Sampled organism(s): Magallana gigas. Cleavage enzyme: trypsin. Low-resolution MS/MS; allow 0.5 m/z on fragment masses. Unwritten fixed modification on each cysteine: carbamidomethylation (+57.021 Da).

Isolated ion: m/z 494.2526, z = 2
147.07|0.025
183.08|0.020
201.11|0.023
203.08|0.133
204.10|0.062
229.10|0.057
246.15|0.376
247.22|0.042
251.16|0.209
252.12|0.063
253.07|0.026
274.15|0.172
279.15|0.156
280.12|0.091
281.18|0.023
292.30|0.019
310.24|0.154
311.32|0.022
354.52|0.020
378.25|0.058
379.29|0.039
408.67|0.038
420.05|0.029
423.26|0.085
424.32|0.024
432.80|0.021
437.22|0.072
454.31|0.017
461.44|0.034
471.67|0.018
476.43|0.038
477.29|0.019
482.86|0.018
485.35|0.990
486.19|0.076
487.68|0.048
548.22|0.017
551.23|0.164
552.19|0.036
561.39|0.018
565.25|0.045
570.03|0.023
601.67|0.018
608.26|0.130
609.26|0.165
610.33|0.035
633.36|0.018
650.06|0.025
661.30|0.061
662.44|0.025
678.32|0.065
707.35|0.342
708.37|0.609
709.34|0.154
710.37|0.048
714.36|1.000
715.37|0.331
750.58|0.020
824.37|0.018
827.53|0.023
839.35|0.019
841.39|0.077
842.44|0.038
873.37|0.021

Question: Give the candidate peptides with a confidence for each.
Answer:
#1 CLYQIYK (prob. 99%)

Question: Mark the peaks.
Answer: y1+ at 147.07, a2+ at 246.15, b2+ at 274.15, y2+ at 310.24, y3+ at 423.26, y3+ isotope at 424.32, b3+ at 437.22, p-H2O++ at 485.35, y4+ at 551.23, y4+ isotope at 552.19, b4+ at 565.25, b5-NH3+ at 661.30, b5-NH3+ isotope at 662.44, b5+ at 678.32, y5+ at 714.36, y5+ isotope at 715.37, y6+ at 827.53, b6+ at 841.39, b6+ isotope at 842.44

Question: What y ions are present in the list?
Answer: y1, y2, y3, y4, y5 and y6.

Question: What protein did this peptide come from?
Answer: Sema domain-containing protein (A0A8W8LTF4), residues 1497 to 1503; the same sequence is also encoded elsewhere (other genes: 1).

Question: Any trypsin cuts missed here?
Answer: Count: 0.